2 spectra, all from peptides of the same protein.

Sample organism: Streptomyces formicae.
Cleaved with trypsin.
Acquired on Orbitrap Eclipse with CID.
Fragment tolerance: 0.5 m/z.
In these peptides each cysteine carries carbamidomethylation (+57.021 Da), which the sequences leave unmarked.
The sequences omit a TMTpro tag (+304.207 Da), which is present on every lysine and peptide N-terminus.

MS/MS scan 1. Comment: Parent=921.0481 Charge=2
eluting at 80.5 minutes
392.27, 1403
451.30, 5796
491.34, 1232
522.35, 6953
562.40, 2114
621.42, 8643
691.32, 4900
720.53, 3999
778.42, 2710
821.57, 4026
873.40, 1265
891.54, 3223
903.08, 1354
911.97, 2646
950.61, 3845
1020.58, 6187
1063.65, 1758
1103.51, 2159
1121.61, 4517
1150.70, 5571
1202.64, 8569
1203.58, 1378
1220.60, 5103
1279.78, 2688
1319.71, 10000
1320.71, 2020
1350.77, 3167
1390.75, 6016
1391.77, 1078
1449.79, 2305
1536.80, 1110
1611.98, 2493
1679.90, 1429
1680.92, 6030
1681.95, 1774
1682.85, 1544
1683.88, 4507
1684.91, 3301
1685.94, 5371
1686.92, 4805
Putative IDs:
1. SVAESLETVVAK [confident]
Fragment annotation: b10 = 1319.71, y3 = 621.42, b9-H2O = 1202.64, y2 = 522.35, b7 = 1020.58, b11 = 1390.75, y1 = 451.30, y8 = 1150.70, b9 = 1220.60, b4 = 691.32, b8 = 1121.61, y5 = 821.57, y4 = 720.53, y6 = 950.61, b6 = 891.54, y10 = 1350.77, b5 = 778.42, y9 = 1279.78, precursor-H2O++ = 911.97, y11 = 1449.79, b8-H2O = 1103.51, b3 = 562.40, b10 isotope = 1320.71, y7 = 1063.65, b1 = 392.27, b9-H2O isotope = 1203.58, b6-H2O = 873.40, b2 = 491.34, b11 isotope = 1391.77

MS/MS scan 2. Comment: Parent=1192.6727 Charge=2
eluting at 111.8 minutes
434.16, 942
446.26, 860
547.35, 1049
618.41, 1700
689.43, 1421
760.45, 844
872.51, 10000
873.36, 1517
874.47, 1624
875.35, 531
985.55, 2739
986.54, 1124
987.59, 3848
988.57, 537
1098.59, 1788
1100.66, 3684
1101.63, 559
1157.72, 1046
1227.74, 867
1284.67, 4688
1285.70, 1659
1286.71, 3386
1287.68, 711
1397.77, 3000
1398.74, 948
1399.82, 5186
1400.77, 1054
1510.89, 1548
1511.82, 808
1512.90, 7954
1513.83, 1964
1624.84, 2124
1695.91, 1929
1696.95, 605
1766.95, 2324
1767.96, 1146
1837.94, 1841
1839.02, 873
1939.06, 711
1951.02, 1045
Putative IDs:
1. EIAAANLLGELLPTLDDVGR [confident]
Fragment annotation: y8 = 872.51, b12 = 1512.90, b11 = 1399.82, y12 = 1284.67, b7 = 987.59, b8 = 1100.66, b10 = 1286.71, y13 = 1397.77, y9 = 985.55, y17 = 1766.95, y15 = 1624.84, b12 isotope = 1513.83, y16 = 1695.91, y18 = 1837.94, y10 = 1098.59, b3 = 618.41, y12 isotope = 1285.70, b6 = 874.47, y14 = 1510.89, y8 isotope = 873.36, b4 = 689.43, y17 isotope = 1767.96, y9 isotope = 986.54, b11 isotope = 1400.77, b2 = 547.35, b9 = 1157.72, y19 = 1951.02, y13 isotope = 1398.74, b1 = 434.16, y18 isotope = 1839.02, y11 = 1227.74, y4 = 446.26, b5 = 760.45, y14 isotope = 1511.82, b10 isotope = 1287.68, b16 = 1939.06, y16 isotope = 1696.95, b8 isotope = 1101.63, b7 isotope = 988.57, b6 isotope = 875.35

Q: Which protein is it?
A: Protein GrpE (grpE, A0A291QC18).

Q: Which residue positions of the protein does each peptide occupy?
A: EIAAANLLGELLPTLDDVGR (99-118), SVAESLETVVAK (131-142).

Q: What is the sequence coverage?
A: Sequence coverage is 14% (32 of 233 residues).